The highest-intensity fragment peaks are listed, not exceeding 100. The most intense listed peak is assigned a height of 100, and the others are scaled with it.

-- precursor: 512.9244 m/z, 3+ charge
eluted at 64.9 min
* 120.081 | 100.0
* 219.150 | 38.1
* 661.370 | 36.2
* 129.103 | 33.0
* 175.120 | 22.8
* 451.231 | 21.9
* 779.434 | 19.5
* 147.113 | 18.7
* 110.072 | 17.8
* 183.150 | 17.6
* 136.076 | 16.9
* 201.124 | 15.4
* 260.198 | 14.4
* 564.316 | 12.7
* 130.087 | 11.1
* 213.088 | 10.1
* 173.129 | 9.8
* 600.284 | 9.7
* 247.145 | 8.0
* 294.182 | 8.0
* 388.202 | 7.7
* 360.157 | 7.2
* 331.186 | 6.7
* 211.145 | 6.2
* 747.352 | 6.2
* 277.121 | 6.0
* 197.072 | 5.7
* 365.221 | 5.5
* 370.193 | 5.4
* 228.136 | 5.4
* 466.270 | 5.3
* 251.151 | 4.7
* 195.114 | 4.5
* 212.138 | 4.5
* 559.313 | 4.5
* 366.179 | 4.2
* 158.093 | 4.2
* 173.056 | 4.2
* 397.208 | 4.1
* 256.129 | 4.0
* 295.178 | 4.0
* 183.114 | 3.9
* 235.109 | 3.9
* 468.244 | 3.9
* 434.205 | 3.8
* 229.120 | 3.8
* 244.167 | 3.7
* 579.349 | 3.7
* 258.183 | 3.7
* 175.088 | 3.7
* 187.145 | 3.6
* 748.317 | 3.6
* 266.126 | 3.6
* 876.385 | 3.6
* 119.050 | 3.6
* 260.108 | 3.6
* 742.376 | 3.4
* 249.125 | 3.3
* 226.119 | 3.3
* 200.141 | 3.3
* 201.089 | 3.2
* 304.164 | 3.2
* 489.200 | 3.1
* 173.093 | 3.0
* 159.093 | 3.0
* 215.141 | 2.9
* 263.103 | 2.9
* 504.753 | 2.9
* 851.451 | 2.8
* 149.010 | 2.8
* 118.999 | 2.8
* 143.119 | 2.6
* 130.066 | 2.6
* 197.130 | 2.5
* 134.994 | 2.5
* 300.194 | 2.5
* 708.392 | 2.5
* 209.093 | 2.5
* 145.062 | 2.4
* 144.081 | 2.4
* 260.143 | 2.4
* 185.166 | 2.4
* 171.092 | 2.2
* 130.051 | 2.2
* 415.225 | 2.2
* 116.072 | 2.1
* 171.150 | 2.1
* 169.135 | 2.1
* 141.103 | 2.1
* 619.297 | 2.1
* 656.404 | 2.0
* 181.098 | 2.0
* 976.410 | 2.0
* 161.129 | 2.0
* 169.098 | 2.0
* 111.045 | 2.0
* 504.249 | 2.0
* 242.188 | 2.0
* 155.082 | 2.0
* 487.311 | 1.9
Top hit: KMQPDFEPIFER (0.99)
Molecular formula: C70H105N17O20S
Error: +4.6 ppm
Cleavages seen: 9 of 11
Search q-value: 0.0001
Neutral mass: 1535.751 Da
Annotated peaks: 175.120 is y_1, 304.164 is y_2, 451.231 is y_3, 226.119 is y_3 2+, 564.316 is y_4, 661.370 is y_5, 331.186 is y_5 2+, 260.143 is b_2, 388.202 is b_3, 600.284 is b_5, 747.352 is b_6, 158.093 is y_1-NH3, 434.205 is y_3-NH3, 370.193 is b_3-H2O, 360.157 is int PDF, 489.200 is int PDFE, 120.081 is immonium F

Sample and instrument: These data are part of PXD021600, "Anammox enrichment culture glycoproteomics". Species in the dataset: Candidatus Kuenenia stuttgartensis and Candidatus Brocadia sapporoensis. Conditions of this sample: material: enrichment culture biomass. Protein cleavage by trypsin. Recorded with HCD fragmentation (instrument: Q Exactive).